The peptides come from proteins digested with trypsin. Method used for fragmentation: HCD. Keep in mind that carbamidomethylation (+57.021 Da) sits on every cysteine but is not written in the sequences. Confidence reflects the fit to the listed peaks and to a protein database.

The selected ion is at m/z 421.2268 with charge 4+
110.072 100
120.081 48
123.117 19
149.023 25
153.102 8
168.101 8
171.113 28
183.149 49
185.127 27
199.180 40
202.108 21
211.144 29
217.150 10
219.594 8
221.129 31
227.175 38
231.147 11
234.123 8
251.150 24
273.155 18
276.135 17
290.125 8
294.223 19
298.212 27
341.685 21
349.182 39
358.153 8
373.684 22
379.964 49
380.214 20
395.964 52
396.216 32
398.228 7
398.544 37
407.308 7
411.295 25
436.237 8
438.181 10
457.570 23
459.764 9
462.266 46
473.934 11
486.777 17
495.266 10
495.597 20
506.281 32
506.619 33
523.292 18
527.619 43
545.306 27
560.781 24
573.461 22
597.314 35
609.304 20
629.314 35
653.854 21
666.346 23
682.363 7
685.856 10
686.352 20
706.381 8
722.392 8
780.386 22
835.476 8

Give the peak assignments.
349.18 is y3 +SSR | 462.27 is y4 +L | 609.30 is y5 +M[Oxidation] | 373.68 is y6^2 +H | 560.78 is y9^2 +NFL | 629.31 is y10^2 +H | 685.86 is y11^2 +L | 457.57 is y11^3 | 495.27 is y12^3 +L | 527.62 is y13^3 +P | 395.96 is y13^4 | 545.31 is y5-CH4SO | 682.36 is y6-CH4SO | 341.69 is y6-CH4SO^2 | 597.31 is y10-CH4SO^2 | 653.85 is y11-CH4SO^2 | 459.76 is b8-H2O^2 | 171.11 is a2 | 110.07 is imm. H | 120.08 is imm. F | 396.22 is y13^4 iso1

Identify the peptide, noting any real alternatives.
TPLLHNFLHM[Oxidation]LSSR
Reliability: secure, 99%